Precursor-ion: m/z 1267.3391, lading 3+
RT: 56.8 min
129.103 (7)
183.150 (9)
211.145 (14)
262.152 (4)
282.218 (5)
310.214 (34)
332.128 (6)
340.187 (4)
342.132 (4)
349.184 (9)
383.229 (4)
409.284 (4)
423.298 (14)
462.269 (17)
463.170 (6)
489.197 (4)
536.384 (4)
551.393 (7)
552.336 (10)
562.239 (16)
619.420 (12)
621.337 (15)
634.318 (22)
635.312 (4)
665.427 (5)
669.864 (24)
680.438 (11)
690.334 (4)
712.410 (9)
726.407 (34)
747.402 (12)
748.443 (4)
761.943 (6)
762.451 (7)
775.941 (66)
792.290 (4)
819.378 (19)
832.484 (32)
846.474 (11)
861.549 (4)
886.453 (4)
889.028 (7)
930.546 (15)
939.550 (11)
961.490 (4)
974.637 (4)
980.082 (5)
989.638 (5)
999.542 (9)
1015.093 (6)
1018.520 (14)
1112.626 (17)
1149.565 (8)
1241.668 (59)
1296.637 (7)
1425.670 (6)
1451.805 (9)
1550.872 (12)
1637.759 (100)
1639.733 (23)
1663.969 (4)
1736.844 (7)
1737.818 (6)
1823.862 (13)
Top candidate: AMEMVKPVLLEPLVLLTVSVPDEFMGDVIGDLSSR, probability 99%
Mass error: +2.5 ppm; Explained intensity: 82%
Assignments: 262.15 is y2, 349.18 is y3, 462.27 is y4, 634.32 is y6, 747.40 is y7, 846.47 is y8, 961.49 is y9, 1018.52 is y10, 1149.57 is y11, 1296.64 is y12, 1425.67 is y13, 1637.76 is y15, 819.38 is y15(2+), 1823.86 is y17, 332.13 is b3, 463.17 is b4, 562.24 is b5, 690.33 is b6, 886.45 is b8, 999.54 is b9, 1112.63 is b10, 1241.67 is b11, 621.34 is b11(2+), 669.86 is b12(2+), 1451.81 is b13, 726.41 is b13(2+), 1550.87 is b14, 775.94 is b14(2+), 1663.97 is b15, 832.48 is b15(2+), 889.03 is b16(2+), 939.55 is b17(2+), 930.55 is b17-18(2+), 980.08 is b18-18(2+), 183.15 is int. PL-28, 211.15 is int. PL, 310.21 is int. PVL, 340.19 is int. LEP, 342.13 is int. PDE, 383.23 is int. VSVP, 423.30 is int. PVLL, 489.20 is int. PDEF, 536.38 is int. PLVLL

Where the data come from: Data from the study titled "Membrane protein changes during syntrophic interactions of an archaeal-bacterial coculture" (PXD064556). The study covers Nitratidesulfovibrio vulgaris str. Hildenborough and Methanococcus maripaludis S2. Sample details: material: whole cells; medium: CCMA medium, anaerobic, 37 °C; time: stationary phase. Cleavage enzyme: trypsin. Spectra were acquired by HCD fragmentation; the instrument was Orbitrap Exploris 480.